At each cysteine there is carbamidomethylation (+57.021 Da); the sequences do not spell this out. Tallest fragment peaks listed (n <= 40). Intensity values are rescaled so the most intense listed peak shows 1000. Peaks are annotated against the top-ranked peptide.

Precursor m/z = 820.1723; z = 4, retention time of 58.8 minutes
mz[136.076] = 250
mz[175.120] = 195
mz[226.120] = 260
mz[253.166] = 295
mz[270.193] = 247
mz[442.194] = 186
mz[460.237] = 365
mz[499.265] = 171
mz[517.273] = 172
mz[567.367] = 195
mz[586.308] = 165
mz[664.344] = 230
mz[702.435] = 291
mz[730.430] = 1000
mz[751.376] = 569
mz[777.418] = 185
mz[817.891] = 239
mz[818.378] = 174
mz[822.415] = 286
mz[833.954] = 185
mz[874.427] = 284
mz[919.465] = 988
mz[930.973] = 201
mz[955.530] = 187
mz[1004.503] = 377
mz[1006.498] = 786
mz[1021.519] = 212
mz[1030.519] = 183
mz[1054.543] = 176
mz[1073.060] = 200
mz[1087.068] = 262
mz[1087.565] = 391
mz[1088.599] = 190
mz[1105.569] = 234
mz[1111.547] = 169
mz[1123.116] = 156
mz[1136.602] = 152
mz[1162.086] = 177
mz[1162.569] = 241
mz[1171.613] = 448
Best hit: unassigned
Observed mass: 3276.660 Da

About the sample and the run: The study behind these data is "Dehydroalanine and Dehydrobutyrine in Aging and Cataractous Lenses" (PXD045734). Taxonomy: Homo sapiens. The sample: material: lens fiber cells; extract: urea-insoluble fraction; lens region: outer nucleus. The digesting enzyme was trypsin. The measurements used Q Exactive as the mass spectrometer and HCD for fragmentation.